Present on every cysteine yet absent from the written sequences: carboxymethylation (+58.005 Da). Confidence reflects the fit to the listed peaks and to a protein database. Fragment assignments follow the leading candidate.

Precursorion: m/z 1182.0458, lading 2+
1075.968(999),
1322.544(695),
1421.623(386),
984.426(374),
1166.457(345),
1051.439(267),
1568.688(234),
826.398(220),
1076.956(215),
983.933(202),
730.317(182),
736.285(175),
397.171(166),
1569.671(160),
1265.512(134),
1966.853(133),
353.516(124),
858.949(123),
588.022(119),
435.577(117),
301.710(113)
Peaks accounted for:
736.285	y6
1051.439	y9 +SLD
1166.457	y10 +D
1265.512	y11 +V
1322.544	y12 +G
1421.623	y13 +V
1568.688	y14 +F
1966.853	y17 +PDW
983.933	y17++
1075.968	y19++ +PS
397.171	internal-PSPD
730.317	internal-PSPDWF
984.426	y17++ isotope
Proposed peptides:
1. IVPSPDWFVGVDSLDLCDGDR (90%)
Mods: only the fixed ones; Molecular formula: C104H155N25O36S; Theoretical neutral mass: 2362.0787 Da; Precursor mass error: -0.7 ppm; Share of listed intensity explained: 78%; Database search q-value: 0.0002; From protein: Spondin-2 (SPON2, Q9BUD6); Species: Homo sapiens; Observed mass: 2362.077 Da; Order taken from the database: I1-V2, P3-S4, P5-W7, S13-D15, L16-R21

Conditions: The biological material was derived from Homo sapiens. Experimental condition: strain: adipose-derived mesenchymal stromal cells; material: conditioned medium; treatment: none (resting); extract: proteins retained on 3 kDa filter. Proteins were subjected to digestion with trypsin. Instrument of acquisition: Orbitrap Fusion.